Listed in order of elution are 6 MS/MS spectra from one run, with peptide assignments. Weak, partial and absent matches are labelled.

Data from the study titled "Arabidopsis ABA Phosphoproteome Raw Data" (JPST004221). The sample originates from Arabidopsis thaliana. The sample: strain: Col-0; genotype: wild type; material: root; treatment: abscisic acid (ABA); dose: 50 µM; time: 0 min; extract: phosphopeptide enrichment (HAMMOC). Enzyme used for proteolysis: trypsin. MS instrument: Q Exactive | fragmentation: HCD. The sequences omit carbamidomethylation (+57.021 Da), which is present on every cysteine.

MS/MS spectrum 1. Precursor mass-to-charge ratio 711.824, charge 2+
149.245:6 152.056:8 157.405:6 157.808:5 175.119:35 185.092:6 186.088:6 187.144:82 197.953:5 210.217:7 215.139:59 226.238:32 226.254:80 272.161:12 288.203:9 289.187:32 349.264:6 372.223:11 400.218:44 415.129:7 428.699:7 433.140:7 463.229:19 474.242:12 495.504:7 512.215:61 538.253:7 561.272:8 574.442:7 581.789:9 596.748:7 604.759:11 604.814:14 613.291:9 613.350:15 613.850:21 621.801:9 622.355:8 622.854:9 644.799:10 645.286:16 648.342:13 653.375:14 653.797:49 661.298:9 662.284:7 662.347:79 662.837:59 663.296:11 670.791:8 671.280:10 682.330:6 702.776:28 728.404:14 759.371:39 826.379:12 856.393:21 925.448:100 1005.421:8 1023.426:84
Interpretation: TLGQPS(ph)PTSGQNR
Reliability: 99%
Other candidates: none in contention
Matched intensity: 50% | Residues whose order the peaks leave open: P5-S6, P7-T8, G10-N12
Assigned peaks:
y1: 175.119
internal-GQ: 186.088
a2: 187.144
b2: 215.139
b3: 272.161
a4: 372.223
b4: 400.218
y9-H3PO4++: 463.229
y4: 474.242
y9++: 512.215
y5: 561.272
y11++: 604.759
y12++: 661.298
precursor-H3PO4++: 662.837
y7: 759.371
y9-H3PO4: 925.448
y9-H2O: 1005.421
y9: 1023.426

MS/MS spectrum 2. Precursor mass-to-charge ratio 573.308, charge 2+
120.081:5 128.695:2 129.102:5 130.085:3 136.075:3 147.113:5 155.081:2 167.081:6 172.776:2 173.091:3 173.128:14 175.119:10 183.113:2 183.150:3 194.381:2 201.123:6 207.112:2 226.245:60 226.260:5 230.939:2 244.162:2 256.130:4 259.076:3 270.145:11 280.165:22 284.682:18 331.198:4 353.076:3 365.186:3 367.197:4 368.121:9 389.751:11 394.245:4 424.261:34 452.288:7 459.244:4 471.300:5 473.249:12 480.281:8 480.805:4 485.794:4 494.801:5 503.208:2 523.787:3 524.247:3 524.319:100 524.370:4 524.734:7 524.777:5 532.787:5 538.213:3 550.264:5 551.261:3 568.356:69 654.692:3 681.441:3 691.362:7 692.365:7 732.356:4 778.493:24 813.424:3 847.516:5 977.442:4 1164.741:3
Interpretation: SIS(ph)PLPPAKR
Reliability: 99%
Other candidates: none in contention
Matched intensity: 59% | Residues whose order the peaks leave open: S1-I2, P7-K9
Assigned peaks:
a2: 173.128
y1: 175.119
b2-H2O: 183.113
b2: 201.123
b3-H3PO4: 270.145
y5++: 284.682
b4-H3PO4: 367.197
b3: 368.121
y7++: 389.751
internal-PPAK: 394.245
y8-H3PO4++: 424.261
y4: 471.300
y8++: 473.249
b5-H3PO4: 480.281
y9-H3PO4++: 480.805
precursor-H3PO4++: 524.319
y5: 568.356
y6: 681.441
y7: 778.493
y8-H3PO4: 847.516

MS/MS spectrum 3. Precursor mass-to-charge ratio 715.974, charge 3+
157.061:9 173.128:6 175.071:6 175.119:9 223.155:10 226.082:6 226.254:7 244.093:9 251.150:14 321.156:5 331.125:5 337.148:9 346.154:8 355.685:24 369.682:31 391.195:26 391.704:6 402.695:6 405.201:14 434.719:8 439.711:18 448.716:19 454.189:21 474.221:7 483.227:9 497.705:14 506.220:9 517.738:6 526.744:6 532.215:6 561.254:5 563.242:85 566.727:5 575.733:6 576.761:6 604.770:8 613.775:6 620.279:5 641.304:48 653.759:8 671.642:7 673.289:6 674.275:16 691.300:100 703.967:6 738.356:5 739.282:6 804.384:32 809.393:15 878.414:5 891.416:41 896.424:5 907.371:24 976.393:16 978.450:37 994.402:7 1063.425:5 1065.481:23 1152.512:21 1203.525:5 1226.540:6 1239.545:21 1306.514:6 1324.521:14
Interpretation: HITYGS(ph)PASSSSSIQGDSER
Reliability: 80%
Other candidates: HIT(ph)YGSPASSSSSIQGDSER [20%]
Assigned peaks, assuming the first:
internal-SS-H2O: 157.061
internal-SS: 175.071
y1: 175.119
a2: 223.155
b2: 251.150
b6-H3PO4++: 321.156
y6-H2O++: 337.148
y6++: 346.154
b7-H3PO4++: 369.682
y3: 391.195
y7++: 402.695
b8-H3PO4++: 405.201
b9-H3PO4++: 448.716
b8++: 454.189
b9++: 497.705
y4: 506.220
b10-H2O++: 532.215
y5: 563.242
b11-H2O++: 575.733
y11++: 576.761
y12++: 620.279
b6-H3PO4: 641.304
y6-H2O: 673.289
y6-NH3: 674.275
y6: 691.300
b7-H3PO4: 738.356
b6: 739.282
y7: 804.384
b8-H3PO4: 809.393
y8: 891.416
b9-H3PO4: 896.424
b8: 907.371
b9-H2O: 976.393
y9: 978.450
b9: 994.402
b10-H2O: 1063.425
y10: 1065.481
y11: 1152.512
y12: 1239.545
b13-H2O: 1324.521

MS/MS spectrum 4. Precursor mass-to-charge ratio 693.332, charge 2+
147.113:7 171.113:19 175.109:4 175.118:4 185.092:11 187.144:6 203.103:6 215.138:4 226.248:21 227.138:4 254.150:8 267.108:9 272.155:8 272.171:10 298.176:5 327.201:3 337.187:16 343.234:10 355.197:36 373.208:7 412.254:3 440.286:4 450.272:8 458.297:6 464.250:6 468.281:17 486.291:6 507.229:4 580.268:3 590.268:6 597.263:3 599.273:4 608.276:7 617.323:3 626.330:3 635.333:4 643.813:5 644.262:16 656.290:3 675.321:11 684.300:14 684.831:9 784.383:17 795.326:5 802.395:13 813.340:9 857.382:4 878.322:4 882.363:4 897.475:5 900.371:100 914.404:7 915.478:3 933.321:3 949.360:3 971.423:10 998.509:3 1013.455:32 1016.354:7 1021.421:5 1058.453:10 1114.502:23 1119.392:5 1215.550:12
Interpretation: GLTTISESSS(ph)PVK
Reliability: 90%
Other candidates: GLTTISESS(ph)SPVK [10%]
Matched intensity: 61% | Residues whose order the peaks leave open: G1-L2, S9-S10, P11-V12
Assigned peaks, assuming the first:
y1: 147.113
b2: 171.113
internal-TT-CO: 175.109
internal-TT-H2O: 185.092
internal-LT-CO: 187.144
internal-TT: 203.103
internal-LT: 215.138
b3-H2O: 254.150
y3: 343.234
b4-H2O: 355.197
b4: 373.208
y4-H3PO4: 412.254
a5: 458.297
b5-H2O: 468.281
b5: 486.291
y9++: 507.229
y5: 597.263
y11-H2O++: 599.273
y11++: 608.276
y6: 684.300
y7-H2O: 795.326
y8-H3PO4: 802.395
y7: 813.340
y8-H2O: 882.363
y8: 900.371
y9-H3PO4: 915.478
y9: 1013.455
y10: 1114.502
y11: 1215.550

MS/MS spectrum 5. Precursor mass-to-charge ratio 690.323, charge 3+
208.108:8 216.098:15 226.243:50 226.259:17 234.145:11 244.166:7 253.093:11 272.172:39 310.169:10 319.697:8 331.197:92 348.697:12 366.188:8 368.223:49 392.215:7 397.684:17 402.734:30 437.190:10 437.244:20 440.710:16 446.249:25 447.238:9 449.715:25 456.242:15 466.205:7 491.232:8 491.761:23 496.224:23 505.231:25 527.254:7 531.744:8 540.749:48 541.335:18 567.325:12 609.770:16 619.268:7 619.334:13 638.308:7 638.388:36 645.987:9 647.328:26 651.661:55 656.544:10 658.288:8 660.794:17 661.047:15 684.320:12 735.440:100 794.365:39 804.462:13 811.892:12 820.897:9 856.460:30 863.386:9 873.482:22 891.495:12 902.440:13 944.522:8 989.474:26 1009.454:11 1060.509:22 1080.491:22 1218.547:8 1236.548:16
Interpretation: LRS(ph)PLM(ox)SQASS(ph)PPPLPSK
Reliability: 99%
Other candidates: none in contention
Matched intensity: 64% | Residues whose order the peaks leave open: L1-S3, P4-L5, S7-Q8, P14-L15, S17-K18
Assigned peaks:
internal-SQ: 216.098
y2: 234.145
y6++: 319.697
y3: 331.197
b6-H3PO4++: 348.697
y7++: 368.223
b7-H3PO4++: 392.215
b6++: 397.684
y8-H3PO4++: 402.734
b3: 437.190
y9-H3PO4++: 446.249
b8-H3PO4++: 456.242
b9-H3PO4++: 491.761
b8-H2O++: 496.224
b8++: 505.231
b9-H2O++: 531.744
b9++: 540.749
y5: 541.335
a5: 619.334
y12++: 638.308
y6: 638.388
b5: 647.328
precursor-H2O+++: 684.320
y7: 735.440
b6: 794.365
y8-H3PO4: 804.462
b15-H3PO4++: 820.897
b7-H2O: 863.386
y9-H3PO4: 891.495
y8: 902.440
y9: 989.474
b8: 1009.454
y10: 1060.509
b9: 1080.491
b11-H3PO4: 1236.548

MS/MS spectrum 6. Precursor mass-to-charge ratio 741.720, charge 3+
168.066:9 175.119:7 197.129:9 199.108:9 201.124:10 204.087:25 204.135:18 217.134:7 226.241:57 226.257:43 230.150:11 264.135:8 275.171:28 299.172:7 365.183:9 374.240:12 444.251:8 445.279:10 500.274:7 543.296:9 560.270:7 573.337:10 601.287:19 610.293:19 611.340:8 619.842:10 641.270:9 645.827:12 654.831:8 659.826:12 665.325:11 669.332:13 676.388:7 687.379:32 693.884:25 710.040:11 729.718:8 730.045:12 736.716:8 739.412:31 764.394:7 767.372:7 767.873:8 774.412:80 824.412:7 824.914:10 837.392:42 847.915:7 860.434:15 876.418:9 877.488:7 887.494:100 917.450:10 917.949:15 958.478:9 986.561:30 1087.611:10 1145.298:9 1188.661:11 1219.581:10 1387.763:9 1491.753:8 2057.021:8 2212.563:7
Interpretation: TKS(ph)PFPVPTTTVISNQAVAGK
Reliability: 98%
Other candidates: none in contention
Matched intensity: 57% | Residues whose order the peaks leave open: T1-K2, S3-F5, P6-V7, P8-T9, G20-K21
Assigned peaks:
internal-PV: 197.129
internal-PT: 199.108
internal-TV: 201.124
y2: 204.135
b2: 230.150
y3: 275.171
b3-H3PO4: 299.172
y4: 374.240
y9++: 444.251
y5: 445.279
internal-PTTTV: 500.274
b5-H3PO4: 543.296
y6: 573.337
b11-H2O++: 610.293
b12-H3PO4++: 619.842
b5: 641.270
b12-H2O++: 659.826
b13-H3PO4++: 676.388
y7: 687.379
y14++: 693.884
b7-H3PO4: 739.412
y8: 774.412
b7: 837.392
y9: 887.494
y10: 986.561
y11: 1087.611
y12: 1188.661
b11-H2O: 1219.581